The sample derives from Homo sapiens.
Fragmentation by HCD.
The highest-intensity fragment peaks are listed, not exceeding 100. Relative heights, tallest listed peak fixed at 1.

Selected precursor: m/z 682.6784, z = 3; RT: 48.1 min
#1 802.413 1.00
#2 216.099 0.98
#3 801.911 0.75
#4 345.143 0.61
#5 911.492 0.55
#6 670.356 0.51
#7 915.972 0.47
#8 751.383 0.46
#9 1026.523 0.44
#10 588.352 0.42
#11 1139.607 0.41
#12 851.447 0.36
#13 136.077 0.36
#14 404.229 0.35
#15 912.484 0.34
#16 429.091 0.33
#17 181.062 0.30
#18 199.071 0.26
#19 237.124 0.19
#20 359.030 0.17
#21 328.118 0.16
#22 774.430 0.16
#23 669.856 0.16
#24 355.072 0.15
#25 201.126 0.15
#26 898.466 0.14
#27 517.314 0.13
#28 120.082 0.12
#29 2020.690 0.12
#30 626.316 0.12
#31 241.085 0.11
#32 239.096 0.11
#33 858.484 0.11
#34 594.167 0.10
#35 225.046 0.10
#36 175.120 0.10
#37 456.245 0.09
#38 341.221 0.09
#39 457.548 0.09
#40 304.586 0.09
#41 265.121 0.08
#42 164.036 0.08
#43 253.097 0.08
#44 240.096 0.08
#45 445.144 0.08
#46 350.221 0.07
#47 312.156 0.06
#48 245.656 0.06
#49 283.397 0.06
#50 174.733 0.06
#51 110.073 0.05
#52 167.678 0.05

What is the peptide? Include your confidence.
SQEVTYAQLDHWALTQR (prob. 99%)

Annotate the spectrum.
immonium H 110.073 | immonium Y 136.077 | y1 175.120 | b2-NH3 199.071 | internal VT 201.126 | b2 216.099 | internal TY-CO 237.124 | internal DH 253.097 | internal TY 265.121 | b3-NH3 328.118 | b3 345.143 | y3 404.229 | y7^2 456.245 | y4 517.314 | y5 588.352 | y11^2 669.856 | y12^2 751.383 | y6 774.430 | y13^2 801.911 | y13^2 isotope 802.413 | y14^2 851.447 | y7 911.492 | y15^2 915.972 | y8 1026.523 | y9 1139.607

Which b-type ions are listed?
b2 and b3.